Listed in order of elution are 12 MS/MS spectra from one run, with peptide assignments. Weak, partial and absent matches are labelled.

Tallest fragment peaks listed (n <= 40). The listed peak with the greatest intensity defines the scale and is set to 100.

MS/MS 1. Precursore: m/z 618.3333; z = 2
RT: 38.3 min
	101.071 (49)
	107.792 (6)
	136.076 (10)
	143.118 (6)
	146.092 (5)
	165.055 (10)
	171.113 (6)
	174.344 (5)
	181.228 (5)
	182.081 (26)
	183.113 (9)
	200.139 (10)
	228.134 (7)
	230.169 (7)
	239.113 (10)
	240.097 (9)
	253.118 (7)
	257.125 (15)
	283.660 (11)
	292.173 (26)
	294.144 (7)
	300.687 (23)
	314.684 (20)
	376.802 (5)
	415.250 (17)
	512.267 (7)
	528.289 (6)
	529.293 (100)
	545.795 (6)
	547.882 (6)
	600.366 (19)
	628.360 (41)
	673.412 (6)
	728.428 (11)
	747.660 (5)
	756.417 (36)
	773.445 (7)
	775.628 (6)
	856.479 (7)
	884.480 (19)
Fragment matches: y1+ +Y at 182.081; y2+ +A at 253.118; b2+ +(+229.16)-GQ at 415.250; b3+ +N at 529.293; b4+ +V at 628.360; b5+ +Q at 756.417; b6+ +Q at 884.480; b3-NH3+ at 512.267; a4+ at 600.366; a5+ at 728.428; a6+ at 856.479; internal VA-CO at 143.118; internal VA at 171.113; internal VQ-CO at 200.139; internal VQ at 228.134; internal QQ at 257.125; Q immonium at 101.071; Y immonium at 136.076; whole tag at 230.169
Interpretation: (+229.16)-GQNVQQVAY
Confidence in the match: 99%
Calculated monoisotopic mass: 1234.6509 Da | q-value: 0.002 | Neutral mass: 1234.652 Da

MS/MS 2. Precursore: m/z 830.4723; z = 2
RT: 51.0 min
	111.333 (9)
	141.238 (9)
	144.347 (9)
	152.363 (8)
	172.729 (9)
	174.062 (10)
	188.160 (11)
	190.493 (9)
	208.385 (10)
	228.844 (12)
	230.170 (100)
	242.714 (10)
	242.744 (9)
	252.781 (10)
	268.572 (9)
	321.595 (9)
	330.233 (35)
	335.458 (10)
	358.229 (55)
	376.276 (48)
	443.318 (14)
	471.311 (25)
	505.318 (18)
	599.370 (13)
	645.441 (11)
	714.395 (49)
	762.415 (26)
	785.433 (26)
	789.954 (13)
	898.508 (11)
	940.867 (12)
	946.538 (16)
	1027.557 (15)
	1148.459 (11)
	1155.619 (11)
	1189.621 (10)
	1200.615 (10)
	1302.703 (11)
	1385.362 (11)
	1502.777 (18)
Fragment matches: y1+ +K(+229.16) at 376.276; y2+ +E at 505.318; y4+ +EQ at 762.415; y6+ +AI at 946.538; y8+ +QN(+0.98) at 1189.621; y9+ +I at 1302.703; b1+ +(+229.16)-Q at 358.229; b2+ +I at 471.311; b3+ +Q at 599.370; b4+ +N(+0.98) at 714.395; b5+ +A at 785.433; b6+ +I at 898.508; b7+ +E at 1027.557; b8+ +Q at 1155.619; a1+ at 330.233; a2+ at 443.318; whole tag at 230.170
Interpretation: (+229.16)-QIQN(+0.98)AIEQEK(+229.16)
Confidence in the match: 99%
Calculated monoisotopic mass: 1658.9245 Da | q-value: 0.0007 | Neutral mass: 1658.930 Da

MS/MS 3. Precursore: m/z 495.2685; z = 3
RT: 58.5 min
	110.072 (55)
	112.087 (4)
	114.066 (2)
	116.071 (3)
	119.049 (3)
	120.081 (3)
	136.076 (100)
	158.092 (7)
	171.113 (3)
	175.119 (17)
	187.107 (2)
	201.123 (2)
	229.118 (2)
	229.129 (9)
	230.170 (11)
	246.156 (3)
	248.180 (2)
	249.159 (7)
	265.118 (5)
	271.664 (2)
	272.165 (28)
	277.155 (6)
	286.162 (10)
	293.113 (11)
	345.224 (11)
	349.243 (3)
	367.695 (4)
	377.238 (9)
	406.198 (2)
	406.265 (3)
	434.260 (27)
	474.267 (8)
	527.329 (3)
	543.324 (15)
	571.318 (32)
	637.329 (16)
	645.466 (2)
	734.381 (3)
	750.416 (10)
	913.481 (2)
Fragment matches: y1+ +R at 175.119; y2+ +A at 246.156; y3+ +V at 345.224; y4+ +E at 474.267; y5+ +Y at 637.329; y6+ +L at 750.416; y7+ +Y at 913.481; b1+ +(+229.16)-F at 377.238; b2+ +G at 434.260; b3+ +H at 571.318; b3++ at 286.162; b4+ +Y at 734.381; b4++ at 367.695; y1-NH3+ at 158.092; y2-NH3+ at 229.129; b3-H2O++ at 277.155; a1+ at 349.243; a2+ at 406.265; a3+ at 543.324; internal VA at 171.113; internal EV-CO at 201.123; internal EV at 229.118; internal YE-CO at 265.118; internal YE at 293.113; internal LYE at 406.198; H immonium at 110.072; R-NH3 immonium at 112.087; F immonium at 120.081; Y immonium at 136.076; whole tag at 230.170
Interpretation: (+229.16)-FGHYLYEVAR
Confidence in the match: 99%
Calculated monoisotopic mass: 1482.7822 Da | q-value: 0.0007 | Protein's organism: Oryctolagus cuniculus | Neutral mass: 1482.784 Da

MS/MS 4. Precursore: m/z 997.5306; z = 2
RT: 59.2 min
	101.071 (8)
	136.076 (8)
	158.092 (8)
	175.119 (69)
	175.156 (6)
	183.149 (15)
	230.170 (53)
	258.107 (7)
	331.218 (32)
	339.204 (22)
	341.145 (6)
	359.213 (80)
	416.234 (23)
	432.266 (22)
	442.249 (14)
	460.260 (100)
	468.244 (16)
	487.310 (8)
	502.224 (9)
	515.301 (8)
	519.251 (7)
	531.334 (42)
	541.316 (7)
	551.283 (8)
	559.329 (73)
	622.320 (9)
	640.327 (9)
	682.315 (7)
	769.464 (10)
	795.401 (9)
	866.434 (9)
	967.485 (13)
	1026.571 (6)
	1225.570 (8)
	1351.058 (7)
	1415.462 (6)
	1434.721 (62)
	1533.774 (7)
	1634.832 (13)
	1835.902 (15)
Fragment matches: y1+ +R at 175.119; y4+ +TQD at 519.251; y5+ +Y at 682.315; y6+ +L at 795.401; y7+ +A at 866.434; y8+ +T at 967.485; y12+ at 1434.721; y14+ +TV at 1634.832; b1+ +(+229.16)-E at 359.213; b2+ +T at 460.260; b3+ +V at 559.329; b5+ +PL at 769.464; b7+ +QE at 1026.571; y1-NH3+ at 158.092; y4-NH3+ at 502.224; b2-H2O+ at 442.249; b3-H2O+ at 541.316; a1+ at 331.218; a2+ at 432.266; a3+ at 531.334; internal QE at 258.107; internal PLQ at 339.204; internal PLQE at 468.244; internal PLQETA at 640.327; Q immonium at 101.071; Y immonium at 136.076; whole tag at 230.170
Interpretation: (+229.16)-ETVPLQETALYTQDR isolated at M+1
Confidence in the match: 99%
Calculated monoisotopic mass: 1992.0367 Da | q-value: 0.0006 | Protein's organism: Oryctolagus cuniculus | Neutral mass: 1993.047 Da (M+1 peak)

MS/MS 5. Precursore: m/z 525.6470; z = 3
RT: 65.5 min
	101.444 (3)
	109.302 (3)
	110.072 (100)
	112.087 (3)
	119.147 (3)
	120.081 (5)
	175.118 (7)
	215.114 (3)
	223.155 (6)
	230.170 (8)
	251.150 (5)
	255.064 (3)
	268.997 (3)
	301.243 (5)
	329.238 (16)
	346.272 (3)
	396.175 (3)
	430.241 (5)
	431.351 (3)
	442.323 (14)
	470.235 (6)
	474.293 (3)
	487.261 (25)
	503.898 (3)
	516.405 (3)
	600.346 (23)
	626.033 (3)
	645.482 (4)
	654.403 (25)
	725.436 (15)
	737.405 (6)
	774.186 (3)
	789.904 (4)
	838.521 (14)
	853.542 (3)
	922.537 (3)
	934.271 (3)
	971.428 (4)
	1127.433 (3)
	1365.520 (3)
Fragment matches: y1+ +R at 175.118; y4+ +PSA at 430.241; y5+ +G at 487.261; y6+ +L at 600.346; y7+ +H at 737.405; b1+ +(+229.16)-V at 329.238; b2+ +L at 442.323; b4+ +PD at 654.403; b5+ +A at 725.436; b6+ +L at 838.521; y5-NH3+ at 470.235; a1+ at 301.243; internal LH-CO at 223.155; internal LH at 251.150; H immonium at 110.072; R-NH3 immonium at 112.087; whole tag at 230.170
Interpretation: (+229.16)-VLPDALHLGPSAR
Confidence in the match: 99%
Calculated monoisotopic mass: 1573.9143 Da | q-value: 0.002 | Protein's organism: Oryctolagus cuniculus | Neutral mass: 1573.919 Da

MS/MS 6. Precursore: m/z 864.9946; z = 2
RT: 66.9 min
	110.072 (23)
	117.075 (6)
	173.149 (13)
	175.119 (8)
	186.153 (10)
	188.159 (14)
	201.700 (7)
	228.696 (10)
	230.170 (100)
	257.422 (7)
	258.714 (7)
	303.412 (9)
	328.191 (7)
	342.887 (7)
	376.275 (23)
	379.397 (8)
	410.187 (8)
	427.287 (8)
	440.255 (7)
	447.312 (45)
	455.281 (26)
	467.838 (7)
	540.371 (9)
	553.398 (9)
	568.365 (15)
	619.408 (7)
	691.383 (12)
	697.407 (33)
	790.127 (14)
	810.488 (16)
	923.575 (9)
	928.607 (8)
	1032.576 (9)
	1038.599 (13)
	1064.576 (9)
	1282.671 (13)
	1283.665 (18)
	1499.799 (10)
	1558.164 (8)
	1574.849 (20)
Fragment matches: y1+ +K(+229.16) at 376.275; y2+ +A at 447.312; y4+ +ED at 691.383; y7+ +LID at 1032.576; b2+ +(+229.16)-PQ at 455.281; b3+ +L at 568.365; b4+ +E at 697.407; b5+ +L at 810.488; b6+ +I at 923.575; b7+ +D at 1038.599; b9+ +ED at 1282.671; a2+ at 427.287; a3+ at 540.371; whole tag at 230.170; b9+ iso1 at 1283.665
Interpretation: (+229.16)-PQLELIDEDAK(+229.16)
Confidence in the match: 99%
Calculated monoisotopic mass: 1727.9711 Da | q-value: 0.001 | Protein's organism: Oryctolagus cuniculus | Neutral mass: 1727.975 Da

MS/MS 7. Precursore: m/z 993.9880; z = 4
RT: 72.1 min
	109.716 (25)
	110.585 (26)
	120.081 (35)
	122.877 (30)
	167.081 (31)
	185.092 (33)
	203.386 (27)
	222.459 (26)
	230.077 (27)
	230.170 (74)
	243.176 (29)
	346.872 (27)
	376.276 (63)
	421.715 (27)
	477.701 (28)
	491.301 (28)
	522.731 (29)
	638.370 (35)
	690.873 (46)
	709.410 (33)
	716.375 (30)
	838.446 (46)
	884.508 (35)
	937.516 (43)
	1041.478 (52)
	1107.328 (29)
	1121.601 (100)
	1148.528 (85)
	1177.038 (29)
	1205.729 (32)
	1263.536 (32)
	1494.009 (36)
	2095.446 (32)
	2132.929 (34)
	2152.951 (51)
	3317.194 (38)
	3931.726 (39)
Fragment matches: y1+ +K(+229.16) at 376.276; y2+ +D at 491.301; y3+ +F at 638.370; y4+ +A at 709.410; y5+ +E at 838.446; y6+ +V at 937.516; y8+ +PS at 1121.601; b10++ at 690.873; b17++ at 1041.478; b19++ +VN(+0.98) at 1148.528; b20++ +G at 1177.038; internal PS-H2O at 167.081; internal PS at 185.092; F immonium at 120.081; whole tag at 230.170
Interpretation: (+229.16)-LEQLSAESHRPPGDC(+45.99)GEVN(+0.98)GVNGGVAPSVEAFDK(+229.16) isolated at M+2
Confidence in the match: 90%
Calculated monoisotopic mass: 3969.9243 Da | Protein's organism: Oryctolagus cuniculus | Neutral mass: 3971.923 Da (M+2 peak)

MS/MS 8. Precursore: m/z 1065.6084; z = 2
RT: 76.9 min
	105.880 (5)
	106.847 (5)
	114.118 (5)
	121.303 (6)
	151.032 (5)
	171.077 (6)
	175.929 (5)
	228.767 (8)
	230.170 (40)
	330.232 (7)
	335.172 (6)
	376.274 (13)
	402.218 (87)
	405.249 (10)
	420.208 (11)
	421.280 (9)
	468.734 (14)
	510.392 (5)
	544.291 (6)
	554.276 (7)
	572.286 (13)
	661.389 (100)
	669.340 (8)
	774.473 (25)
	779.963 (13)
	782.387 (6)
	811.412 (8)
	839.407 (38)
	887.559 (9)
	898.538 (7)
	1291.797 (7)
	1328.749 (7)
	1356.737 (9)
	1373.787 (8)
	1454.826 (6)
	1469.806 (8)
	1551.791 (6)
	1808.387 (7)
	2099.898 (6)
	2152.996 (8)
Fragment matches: y1+ +K(+229.16) at 376.274; y4+ +PGM at 661.389; y5+ +L at 774.473; y6+ +I at 887.559; y10+ at 1291.797; y13++ +PP(+15.99)G at 779.963; b2+ +(+229.16)-GD at 402.218; b4+ +P(+15.99)G at 572.286; b5+ +P at 669.340; b6+ +P(+15.99) at 782.387; b7+ +G at 839.407; b12+ at 1356.737; b13+ +L at 1469.806; b4-H2O+ at 554.276; a4+ at 544.291; a7+ at 811.412; internal P(+15.99)G at 171.077; internal PPPI at 405.249; internal PPII at 421.280; whole tag at 230.170
Interpretation: (+229.16)-GDP(+15.99)GPP(+15.99)GPPPIILPGMK(+229.16)
Confidence in the match: 75%
Neutral mass: 2129.202 Da

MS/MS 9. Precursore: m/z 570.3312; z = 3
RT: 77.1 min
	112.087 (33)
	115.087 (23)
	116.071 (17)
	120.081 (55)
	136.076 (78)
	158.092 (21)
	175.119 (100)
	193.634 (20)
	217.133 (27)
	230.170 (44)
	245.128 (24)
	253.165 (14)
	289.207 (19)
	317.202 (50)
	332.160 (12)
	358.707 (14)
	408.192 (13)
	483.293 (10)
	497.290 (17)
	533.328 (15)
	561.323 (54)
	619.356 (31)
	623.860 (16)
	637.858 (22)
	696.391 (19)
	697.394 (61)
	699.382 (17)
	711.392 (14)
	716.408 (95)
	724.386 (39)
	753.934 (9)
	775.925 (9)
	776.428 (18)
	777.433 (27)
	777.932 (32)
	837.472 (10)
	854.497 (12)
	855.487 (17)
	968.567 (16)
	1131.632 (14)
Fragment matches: y1+ +R at 175.119; y5+ at 619.356; y6+ +P at 716.408; y6++ at 358.707; b1+ +(+229.16)-S at 317.202; b3+ +PF at 561.323; b4+ +Y at 724.386; b5+ +L at 837.472; b6++ +R at 497.290; b9++ +PPS at 637.858; b10++ +F at 711.392; y1-NH3+ at 158.092; y6-NH3+ at 699.382; y7-H2O+ at 854.497; y7-NH3+ at 855.487; y8-NH3+ at 968.567; y9-NH3+ at 1131.632; a1+ at 289.207; a3+ at 533.328; a4+ at 696.391; internal PF-CO at 217.133; internal PF at 245.128; internal PSF at 332.160; internal PFY at 408.192; R-NH3 immonium at 112.087; F immonium at 120.081; Y immonium at 136.076; whole tag at 230.170
Interpretation: (+229.16)-SPFYLRPPSFLR
Confidence in the match: 99%
Calculated monoisotopic mass: 1707.9664 Da | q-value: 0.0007 | Protein's organism: Oryctolagus cuniculus | Neutral mass: 1707.972 Da

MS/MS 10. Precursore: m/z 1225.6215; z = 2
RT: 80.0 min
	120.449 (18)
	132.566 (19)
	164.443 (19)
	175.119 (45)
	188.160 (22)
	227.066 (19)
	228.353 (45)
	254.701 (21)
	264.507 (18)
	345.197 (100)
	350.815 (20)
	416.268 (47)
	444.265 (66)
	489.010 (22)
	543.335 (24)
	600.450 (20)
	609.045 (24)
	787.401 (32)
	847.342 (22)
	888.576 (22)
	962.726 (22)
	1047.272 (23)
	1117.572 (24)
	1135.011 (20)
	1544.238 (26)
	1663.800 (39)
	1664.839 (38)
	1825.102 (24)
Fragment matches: y1+ +R at 175.119; b1+ +(+229.16)-D at 345.197; b2+ +V at 444.265; b3+ +V at 543.335; b5+ +EN(+0.98) at 787.401
Interpretation: (+229.16)-DVVEN(+0.98)GETASQTLSLMEQLR
Confidence in the match: 85%
Calculated monoisotopic mass: 2449.2209 Da | Protein's organism: Oryctolagus cuniculus | Neutral mass: 2449.228 Da

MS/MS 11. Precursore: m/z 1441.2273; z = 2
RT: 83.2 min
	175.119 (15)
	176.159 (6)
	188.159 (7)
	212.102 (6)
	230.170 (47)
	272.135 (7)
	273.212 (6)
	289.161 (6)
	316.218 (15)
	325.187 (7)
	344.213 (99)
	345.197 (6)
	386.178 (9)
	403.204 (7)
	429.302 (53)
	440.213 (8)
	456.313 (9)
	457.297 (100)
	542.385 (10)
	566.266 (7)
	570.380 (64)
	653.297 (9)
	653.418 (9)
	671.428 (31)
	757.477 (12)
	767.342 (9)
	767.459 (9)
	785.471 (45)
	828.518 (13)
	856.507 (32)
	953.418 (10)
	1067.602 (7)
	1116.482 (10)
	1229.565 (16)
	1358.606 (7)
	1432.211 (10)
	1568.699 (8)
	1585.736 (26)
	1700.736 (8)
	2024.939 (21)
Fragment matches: y1+ +R at 175.119; y2+ +N at 289.161; y3+ +N at 403.204; y4+ +Y at 566.266; y5+ +S at 653.297; y6+ +N at 767.342; y7+ +W at 953.418; y8+ +Y at 1116.482; y9+ +L at 1229.565; y10+ +E at 1358.606; y12+ +NI at 1585.736; y16+ at 2024.939; b1+ +(+229.16)-N at 344.213; b2+ +I at 457.297; b3+ +I at 570.380; b4+ +T at 671.428; b5+ +N at 785.471; b6+ +A at 856.507; b8+ +PN at 1067.602; y2-NH3+ at 272.135; y3-NH3+ at 386.178; y12-NH3+ at 1568.699; b4-H2O+ at 653.418; b5-H2O+ at 767.459; a1+ at 316.218; a2+ at 429.302; a3+ at 542.385; a5+ at 757.477; a6+ at 828.518; precursor-NH3++ at 1432.211; internal PN at 212.102; internal PNL at 325.187; internal PNLD at 440.213; whole tag at 230.170
Interpretation: (+229.16)-NIITNAPNLDNIELYWNSYNNR isolated at M+1
Confidence in the match: 99%
Calculated monoisotopic mass: 2879.4405 Da | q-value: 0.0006 | Protein's organism: Oryctolagus cuniculus | Neutral mass: 2880.440 Da (M+1 peak)

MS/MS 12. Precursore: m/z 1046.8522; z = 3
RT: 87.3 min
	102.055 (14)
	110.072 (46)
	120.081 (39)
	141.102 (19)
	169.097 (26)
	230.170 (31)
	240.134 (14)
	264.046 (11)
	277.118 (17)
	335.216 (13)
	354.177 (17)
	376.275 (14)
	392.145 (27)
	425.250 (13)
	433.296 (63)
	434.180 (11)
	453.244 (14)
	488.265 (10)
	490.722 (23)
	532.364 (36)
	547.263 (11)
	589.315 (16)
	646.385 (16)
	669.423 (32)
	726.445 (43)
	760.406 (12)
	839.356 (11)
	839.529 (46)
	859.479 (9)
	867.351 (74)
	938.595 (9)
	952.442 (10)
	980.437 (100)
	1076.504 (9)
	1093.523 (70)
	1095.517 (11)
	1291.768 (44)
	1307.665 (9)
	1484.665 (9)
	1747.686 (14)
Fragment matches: y1+ +K(+229.16) at 376.275; y2+ +G at 433.296; y3+ +V at 532.364; y4+ +H at 669.423; y4++ at 335.216; y5+ +G at 726.445; y6+ +L at 839.529; y7+ +V at 938.595; y11+ at 1291.768; y11++ at 646.385; b3+ +(+229.16)-GSN at 488.265; b4+ +T at 589.315; b6+ +C(+45.99)E at 867.351; b7+ +L at 980.437; b8+ +I at 1093.523; b11+ +FED at 1484.665; b13+ +C(+45.99)N at 1747.686; a6+ at 839.356; a7+ at 952.442; internal PA-CO at 141.102; internal PA at 169.097; internal PAA at 240.134; internal C(+45.99)N at 264.046; internal FE at 277.118; internal PAAN at 354.177; internal FED at 392.145; internal PAANV at 453.244; E immonium at 102.055; H immonium at 110.072; F immonium at 120.081; whole tag at 230.170
Interpretation: (+229.16)-GSNTC(+45.99)ELIFEDC(+45.99)NVPAANVLGHVGK(+229.16) isolated at M+1
Confidence in the match: 99%
Calculated monoisotopic mass: 3136.5220 Da | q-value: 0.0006 | Protein's organism: Oryctolagus cuniculus | Neutral mass: 3137.535 Da (M+1 peak)

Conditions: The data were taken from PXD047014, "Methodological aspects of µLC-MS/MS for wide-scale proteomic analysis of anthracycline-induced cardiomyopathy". This one is from Oryctolagus cuniculus. The study tests whether microflow LC-MS/MS can replace nanoflow LC-MS/MS for deep TMT-based proteomics, applied to rabbit left ventricular myocardium from severe daunorubicin-induced cardiomyopathy. Three daunorubicin-treated and three saline control rabbits were TMT-labelled, pooled, and analysed after 1D or 2D (high-pH fractionation) separation. For digestion, trypsin was used. The instrument in this experiment was Q Exactive; ions were fragmented by HCD.